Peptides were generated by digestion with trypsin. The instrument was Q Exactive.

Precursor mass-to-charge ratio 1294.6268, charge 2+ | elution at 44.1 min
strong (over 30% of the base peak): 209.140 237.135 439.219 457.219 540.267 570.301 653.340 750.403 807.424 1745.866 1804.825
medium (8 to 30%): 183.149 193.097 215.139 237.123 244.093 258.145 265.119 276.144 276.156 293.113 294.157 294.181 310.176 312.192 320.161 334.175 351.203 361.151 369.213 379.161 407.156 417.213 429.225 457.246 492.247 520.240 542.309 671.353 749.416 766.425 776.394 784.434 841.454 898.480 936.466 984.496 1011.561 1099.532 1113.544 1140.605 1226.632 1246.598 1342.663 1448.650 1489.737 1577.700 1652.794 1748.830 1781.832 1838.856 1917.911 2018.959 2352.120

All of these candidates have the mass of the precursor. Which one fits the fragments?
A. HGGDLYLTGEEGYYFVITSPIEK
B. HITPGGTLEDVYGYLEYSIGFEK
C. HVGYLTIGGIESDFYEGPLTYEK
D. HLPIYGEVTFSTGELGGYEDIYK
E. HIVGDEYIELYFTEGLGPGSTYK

Pick C, HVGYLTIGGIESDFYEGPLTYEK. For the b and y ions, the match counts are 1 for A, 2 for B, 29 for C, 1 for D and 1 for E.

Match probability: 99%
What each peak is:
276.156,y2+
439.219,y3+
540.267,y4+
750.403,y6+
807.424,y7+
936.466,y8+
1099.532,y9+
1246.598,y10+
1448.650,y12+
1577.700,y13+
1804.825,y16+
1917.911,y17+
2018.959,y18+
2352.120,y21+
237.135,b2+
294.157,b3+
457.219,b4+
570.301,b5+
671.353,b6+
784.434,b7+
841.454,b8+
898.480,b9+
1011.561,b10+
1140.605,b11+
1342.663,b13+
1489.737,b14+
1652.794,b15+
1781.832,b16+
1838.856,b17+
258.145,y2-H2O+
276.144,b3-H2O+
766.425,b7-H2O+
209.140,a2+
429.225,a4+
542.309,a5+
215.139,internal LT
237.123,internal TY-CO
265.119,internal TY
293.113,internal YE
294.181,internal PLT-H2O
312.192,internal PLT
320.161,internal VGY
334.175,internal GYL
369.213,internal GPLT